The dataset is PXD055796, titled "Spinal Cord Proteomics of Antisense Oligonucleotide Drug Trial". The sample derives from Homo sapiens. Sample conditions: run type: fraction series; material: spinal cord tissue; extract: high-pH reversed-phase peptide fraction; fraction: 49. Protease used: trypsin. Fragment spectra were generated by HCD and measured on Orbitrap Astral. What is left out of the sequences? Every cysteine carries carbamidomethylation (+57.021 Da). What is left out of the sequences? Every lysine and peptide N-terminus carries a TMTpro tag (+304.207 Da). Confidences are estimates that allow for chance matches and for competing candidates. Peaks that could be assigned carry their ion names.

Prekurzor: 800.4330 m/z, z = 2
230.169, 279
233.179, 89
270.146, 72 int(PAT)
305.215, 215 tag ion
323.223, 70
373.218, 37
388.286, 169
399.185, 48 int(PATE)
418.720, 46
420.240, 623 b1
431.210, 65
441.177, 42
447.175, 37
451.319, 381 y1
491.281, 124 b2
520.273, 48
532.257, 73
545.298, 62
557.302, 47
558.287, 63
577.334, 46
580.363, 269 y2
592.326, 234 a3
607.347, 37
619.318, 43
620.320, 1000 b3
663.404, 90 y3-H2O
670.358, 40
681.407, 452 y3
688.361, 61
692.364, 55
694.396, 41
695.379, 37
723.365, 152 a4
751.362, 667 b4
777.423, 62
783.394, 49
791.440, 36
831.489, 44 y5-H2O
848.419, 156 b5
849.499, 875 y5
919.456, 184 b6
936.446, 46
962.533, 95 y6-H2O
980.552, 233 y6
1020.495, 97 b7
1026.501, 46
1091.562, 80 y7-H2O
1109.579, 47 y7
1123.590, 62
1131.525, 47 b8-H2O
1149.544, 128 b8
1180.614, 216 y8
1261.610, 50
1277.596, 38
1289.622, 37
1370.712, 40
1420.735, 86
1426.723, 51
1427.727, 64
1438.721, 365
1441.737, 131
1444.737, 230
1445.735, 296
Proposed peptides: {"DAEMPATEK": 0.99}
Modified residues: only the fixed ones
Formula: C56[13C]14H116N12[15N]4O23S
Calculated mass: 1598.8471 Da
Species: Homo sapiens
Measured neutral mass: 1598.851 Da
Order taken from the database: none